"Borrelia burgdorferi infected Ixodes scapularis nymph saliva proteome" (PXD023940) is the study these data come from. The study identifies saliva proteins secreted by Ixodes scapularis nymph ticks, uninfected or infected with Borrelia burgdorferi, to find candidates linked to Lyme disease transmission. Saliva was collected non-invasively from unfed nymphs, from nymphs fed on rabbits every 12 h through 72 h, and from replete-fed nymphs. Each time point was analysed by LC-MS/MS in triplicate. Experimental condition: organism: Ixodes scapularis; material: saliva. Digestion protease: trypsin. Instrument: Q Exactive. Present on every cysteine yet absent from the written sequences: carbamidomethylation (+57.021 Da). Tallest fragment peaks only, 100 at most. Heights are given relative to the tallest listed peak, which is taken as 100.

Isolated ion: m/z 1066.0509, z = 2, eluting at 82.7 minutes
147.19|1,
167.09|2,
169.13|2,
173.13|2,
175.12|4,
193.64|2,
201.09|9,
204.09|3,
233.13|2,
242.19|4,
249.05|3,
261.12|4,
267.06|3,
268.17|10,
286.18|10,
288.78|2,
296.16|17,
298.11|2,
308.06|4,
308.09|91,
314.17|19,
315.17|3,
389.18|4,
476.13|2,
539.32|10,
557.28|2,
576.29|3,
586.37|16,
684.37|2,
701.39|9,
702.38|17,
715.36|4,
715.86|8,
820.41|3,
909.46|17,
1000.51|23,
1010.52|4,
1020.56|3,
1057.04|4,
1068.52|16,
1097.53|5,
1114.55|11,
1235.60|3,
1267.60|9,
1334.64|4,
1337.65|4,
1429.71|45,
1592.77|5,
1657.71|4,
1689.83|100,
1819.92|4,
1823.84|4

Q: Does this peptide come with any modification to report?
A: The answer is yes: acetylation on the N-terminus.

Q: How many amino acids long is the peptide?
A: 19 residues in total.

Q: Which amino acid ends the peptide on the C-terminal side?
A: R, arginine.

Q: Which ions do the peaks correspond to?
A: 175.12 (y1) | 586.37 (y5) | 701.39 (y6) | 1000.51 (y9) | 1114.55 (y10) | 1429.71 (y13) | 715.36 (y13++) | 1592.77 (y14) | 1689.83 (y15) | 909.46 (y16++) | 201.09 (b2) | 314.17 (b3) | 539.32 (b5) | 702.38 (b6) | 715.86 (b13++) | 1097.53 (y10-NH3) | 296.16 (b3-H2O) | 684.37 (b6-H2O) | 286.18 (a3) | 1057.04 (parent-H2O++) | 233.13 (internal PY-CO) | 242.19 (internal IK) | 261.12 (internal PY)

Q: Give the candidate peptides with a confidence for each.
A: [Acetyl]-ASIKPYPAFNPSDDAQVLR
Match confidence: very strong

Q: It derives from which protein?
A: Annexin (A0A4D5S1V7, Ixodes scapularis), residues 2 to 20.

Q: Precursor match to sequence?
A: Calc. m/z 1066.0446, error +5.9 ppm.